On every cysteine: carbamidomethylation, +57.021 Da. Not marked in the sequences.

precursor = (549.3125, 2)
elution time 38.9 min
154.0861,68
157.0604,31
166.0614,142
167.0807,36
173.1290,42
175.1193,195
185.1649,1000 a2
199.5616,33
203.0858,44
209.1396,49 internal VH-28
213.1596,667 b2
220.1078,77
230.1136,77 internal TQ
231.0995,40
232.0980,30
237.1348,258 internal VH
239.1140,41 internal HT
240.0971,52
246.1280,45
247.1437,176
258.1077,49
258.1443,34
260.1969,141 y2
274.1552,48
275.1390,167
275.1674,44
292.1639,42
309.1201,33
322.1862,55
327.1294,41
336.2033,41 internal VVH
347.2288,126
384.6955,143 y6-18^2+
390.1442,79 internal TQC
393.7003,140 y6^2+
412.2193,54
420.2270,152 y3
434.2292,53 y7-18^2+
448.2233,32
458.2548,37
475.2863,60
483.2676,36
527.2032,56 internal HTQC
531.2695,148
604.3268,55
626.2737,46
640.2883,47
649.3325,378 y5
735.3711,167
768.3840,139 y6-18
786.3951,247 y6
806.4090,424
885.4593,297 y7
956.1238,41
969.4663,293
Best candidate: IVVHTQCIK - good
Molecular formula: C48H84N14O13S; Calculated monoisotopic mass: 1096.6063 Da; Explained intensity: 56%; Backbone bonds with an ion: 5 of 8; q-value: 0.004; From protein: Diacylglycerol kinase zeta (Dgkz, Q80UP3); Position in protein: 136-144; Neutral mass: 1096.610 Da

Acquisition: Origin (species): Mus musculus. Enzymatic digestion was performed using trypsin. Spectra were acquired by HCD fragmentation; the instrument was Q Exactive.